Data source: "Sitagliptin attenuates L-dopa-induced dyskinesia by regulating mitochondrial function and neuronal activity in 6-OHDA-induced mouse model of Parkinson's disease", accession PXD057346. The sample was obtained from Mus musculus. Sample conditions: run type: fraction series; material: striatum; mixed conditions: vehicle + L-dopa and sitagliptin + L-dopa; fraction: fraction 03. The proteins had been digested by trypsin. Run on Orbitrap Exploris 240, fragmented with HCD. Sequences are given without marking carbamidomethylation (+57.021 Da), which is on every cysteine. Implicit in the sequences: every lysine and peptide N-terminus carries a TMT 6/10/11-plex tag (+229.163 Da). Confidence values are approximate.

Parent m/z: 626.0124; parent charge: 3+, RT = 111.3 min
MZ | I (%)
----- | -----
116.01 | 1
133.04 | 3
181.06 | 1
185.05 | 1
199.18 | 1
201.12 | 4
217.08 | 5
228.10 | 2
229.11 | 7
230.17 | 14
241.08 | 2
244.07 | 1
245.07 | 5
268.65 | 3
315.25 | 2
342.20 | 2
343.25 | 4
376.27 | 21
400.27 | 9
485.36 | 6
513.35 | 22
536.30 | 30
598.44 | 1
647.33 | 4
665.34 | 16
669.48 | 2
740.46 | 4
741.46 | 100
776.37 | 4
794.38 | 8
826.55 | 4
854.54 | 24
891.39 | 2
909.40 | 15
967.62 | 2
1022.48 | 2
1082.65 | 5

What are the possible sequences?
LGILDLLDEECK (prob. 99%)

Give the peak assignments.
376.27 -> y1 | 536.30 -> y2 | 268.65 -> y2++ | 665.34 -> y3 | 794.38 -> y4 | 909.40 -> y5 | 1022.48 -> y6 | 343.25 -> b1 | 400.27 -> b2 | 513.35 -> b3 | 741.46 -> b5 | 854.54 -> b6 | 967.62 -> b7 | 1082.65 -> b8 | 647.33 -> y3-H2O | 776.37 -> y4-H2O | 891.39 -> y5-H2O | 315.25 -> a1 | 485.36 -> a3 | 826.55 -> a6 | 201.12 -> int(LD-CO) | 217.08 -> int(DE-CO) | 229.11 -> int(LD) | 245.07 -> int(DE) | 342.20 -> int(ILD) | 133.04 -> Imm-C(cam) | 230.17 -> whole tag